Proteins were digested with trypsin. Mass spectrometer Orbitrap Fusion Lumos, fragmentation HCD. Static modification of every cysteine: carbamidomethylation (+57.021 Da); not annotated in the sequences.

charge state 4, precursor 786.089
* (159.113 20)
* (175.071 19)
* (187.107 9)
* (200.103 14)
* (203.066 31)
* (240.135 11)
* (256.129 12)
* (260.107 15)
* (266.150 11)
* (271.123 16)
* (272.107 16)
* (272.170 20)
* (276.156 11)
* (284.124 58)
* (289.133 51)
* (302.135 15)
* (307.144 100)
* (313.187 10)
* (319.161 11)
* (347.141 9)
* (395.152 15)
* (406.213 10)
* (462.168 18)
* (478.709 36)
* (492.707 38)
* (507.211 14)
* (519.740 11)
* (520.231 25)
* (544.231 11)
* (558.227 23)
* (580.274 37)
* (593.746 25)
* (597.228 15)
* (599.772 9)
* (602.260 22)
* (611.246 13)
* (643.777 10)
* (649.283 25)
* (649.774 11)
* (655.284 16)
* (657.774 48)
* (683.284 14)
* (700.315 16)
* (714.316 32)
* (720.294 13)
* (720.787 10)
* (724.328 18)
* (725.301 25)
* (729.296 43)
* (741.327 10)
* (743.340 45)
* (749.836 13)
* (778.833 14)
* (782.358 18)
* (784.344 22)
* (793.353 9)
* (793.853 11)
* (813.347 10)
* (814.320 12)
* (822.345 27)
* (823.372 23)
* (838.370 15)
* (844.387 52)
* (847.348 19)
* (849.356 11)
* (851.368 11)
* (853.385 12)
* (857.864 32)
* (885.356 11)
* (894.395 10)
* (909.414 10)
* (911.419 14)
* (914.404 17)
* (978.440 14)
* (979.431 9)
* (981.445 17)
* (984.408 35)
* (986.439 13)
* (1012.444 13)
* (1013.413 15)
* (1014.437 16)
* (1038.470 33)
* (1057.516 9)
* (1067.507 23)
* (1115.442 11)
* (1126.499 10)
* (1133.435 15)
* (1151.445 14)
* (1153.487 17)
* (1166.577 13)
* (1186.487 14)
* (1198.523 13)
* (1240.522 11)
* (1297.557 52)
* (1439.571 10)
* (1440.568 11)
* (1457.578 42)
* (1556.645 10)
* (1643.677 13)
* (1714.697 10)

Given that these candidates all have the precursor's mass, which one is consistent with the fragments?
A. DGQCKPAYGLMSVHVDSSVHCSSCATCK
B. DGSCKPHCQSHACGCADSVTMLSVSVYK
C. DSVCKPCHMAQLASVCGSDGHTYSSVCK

Answer: C
Matched b and y ions per candidate: 3 for A, 2 for B and 37 for C.

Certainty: very high, 99%
Ions assigned: 159.11: int SV-CO, 175.07: a2, 187.11: int SV, 200.10: int AQ, 203.07: b2, 260.11: int VC, 284.12: b3-H2O, 289.13: y2-H2O, 302.14: b3, 307.14: y2, 313.19: int AQL, 347.14: int SVC, 395.15: int PCH, 406.21: y3, 462.17: b4, 492.71: b8++, 519.74: y9++, 558.23: b9++, 580.27: y5, 593.75: b10++, 597.23: int PCHMA, 649.28: y12++, 657.77: b11++, 714.32: b12++, 720.29: y13-H2O++, 720.79: y13-NH3++, 729.30: y13++, 741.33: b13-NH3++, 743.34: y6, 749.84: b13++, 778.83: y14++, 784.34: b14-H2O++, 793.35: b14++, 793.85: b14++ isotope, 813.35: y15-H2O++, 822.35: y15++, 844.39: y7, 847.35: b7, 849.36: y16-NH3++, 851.37: y23+++, 857.86: y16++, 914.40: y17++, 978.44: y18++, 981.45: y8, 984.41: b8, 1038.47: y9, 1115.44: b9, 1153.49: y10, 1186.49: b10, 1240.52: y11, 1297.56: y12, 1439.57: y13-H2O, 1440.57: y13-NH3, 1457.58: y13, 1556.65: y14, 1643.68: y15, 1714.70: y16